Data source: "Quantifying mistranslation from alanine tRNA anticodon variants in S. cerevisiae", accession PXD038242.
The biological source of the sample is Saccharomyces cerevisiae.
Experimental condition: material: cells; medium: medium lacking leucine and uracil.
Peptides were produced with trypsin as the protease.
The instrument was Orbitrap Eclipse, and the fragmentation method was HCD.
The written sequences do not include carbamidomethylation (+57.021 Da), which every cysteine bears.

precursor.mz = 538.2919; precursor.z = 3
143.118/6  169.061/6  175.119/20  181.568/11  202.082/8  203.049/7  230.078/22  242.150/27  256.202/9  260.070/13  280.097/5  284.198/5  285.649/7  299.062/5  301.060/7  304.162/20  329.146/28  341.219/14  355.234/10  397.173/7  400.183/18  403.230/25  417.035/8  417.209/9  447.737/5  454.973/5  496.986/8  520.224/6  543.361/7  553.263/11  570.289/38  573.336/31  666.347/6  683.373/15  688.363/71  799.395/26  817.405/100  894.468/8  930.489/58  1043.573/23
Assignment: NDVAK[+42.0106]ILEDK[+42.0106]VER
Confidence: highly likely
Next best: -
Theoretical neutral mass: 1611.8468 Da | Intensity explained: 83% | Bonds covered: 11 of 12 | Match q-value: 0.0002 | Precursor neutral mass: 1611.854 Da | Stretches of unproven order: N1-D2
Labelled peaks: imm. K(ac) = 143.12; y(1) = 175.12; a(2) = 202.08; b(2) = 230.08; int AK[+42.0106] = 242.15; int K[+42.0106]I-28 = 256.20; int K[+42.0106]I = 284.20; b(5)^2 = 285.65; y(2) = 304.16; b(3) = 329.15; int VAK[+42.0106] = 341.22; int AK[+42.0106]I = 355.23; b(4) = 400.18; y(3) = 403.23; b(5)-17 = 553.26; b(5) = 570.29; y(4) = 573.34; b(6)-17 = 666.35; b(6) = 683.37; y(5) = 688.36; y(6)-18 = 799.40; y(6) = 817.41; y(7) = 930.49; y(8) = 1043.57